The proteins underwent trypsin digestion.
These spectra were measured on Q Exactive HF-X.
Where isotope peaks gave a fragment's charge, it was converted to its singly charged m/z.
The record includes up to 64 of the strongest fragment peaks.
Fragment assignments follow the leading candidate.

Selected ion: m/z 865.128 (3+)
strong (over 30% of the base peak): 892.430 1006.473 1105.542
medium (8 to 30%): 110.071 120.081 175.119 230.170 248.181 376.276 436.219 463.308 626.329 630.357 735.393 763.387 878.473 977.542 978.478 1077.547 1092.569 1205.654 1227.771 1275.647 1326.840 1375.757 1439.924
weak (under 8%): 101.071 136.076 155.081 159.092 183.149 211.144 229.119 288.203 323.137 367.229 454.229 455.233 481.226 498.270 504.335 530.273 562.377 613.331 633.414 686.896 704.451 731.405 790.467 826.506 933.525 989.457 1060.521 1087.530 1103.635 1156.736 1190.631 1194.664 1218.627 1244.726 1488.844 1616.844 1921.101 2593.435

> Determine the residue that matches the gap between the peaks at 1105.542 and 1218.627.
The separation is 113.085, consistent with leucine or isoleucine (L/I) at residue mass 113.084.

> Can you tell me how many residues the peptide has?
Peptide length = 21 residues.

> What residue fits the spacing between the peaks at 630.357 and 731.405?
The spacing comes out at 101.048. That corresponds to threonine (T), residue mass 101.048.

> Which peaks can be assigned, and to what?
Q immonium (101.07), H immonium (110.07), F immonium (120.08), y1 (175.12), int. LD (229.12), intact tag (230.17), y2 (288.20), b1 (367.23), b2 (498.27), y6-NH3 (613.33), b3 (626.33), y6 (630.36), y7 (731.41), a4 (735.39), b4 (763.39), y8 (878.47), b5 (892.43), y9 (977.54), a6 (978.48), b6 (1006.47), a7 (1077.55), b7-H2O (1087.53), y10 (1092.57), b7 (1105.54), a8 (1190.63), y11 (1205.65), b8 (1218.63), b9 (1275.65), y13 (1375.76), y14 (1488.84), b12 (1616.84)

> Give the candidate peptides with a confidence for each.
1. [TMT6plex]-HMQHENVIGLLDVFTPASSLR [99%]

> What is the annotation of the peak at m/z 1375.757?
The ion observed at m/z 1375.757 is y13. It represents the last 13 residues (GLLDVFTPASSLR), charge 1+.

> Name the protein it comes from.
Mitogen-activated protein kinase 13 (MAPK13, O15264), residues 78 to 98.

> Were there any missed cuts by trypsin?
No missed sites.

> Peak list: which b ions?
b1, b2, b3, b4, b5, b6, b7, b8, b9 and b12.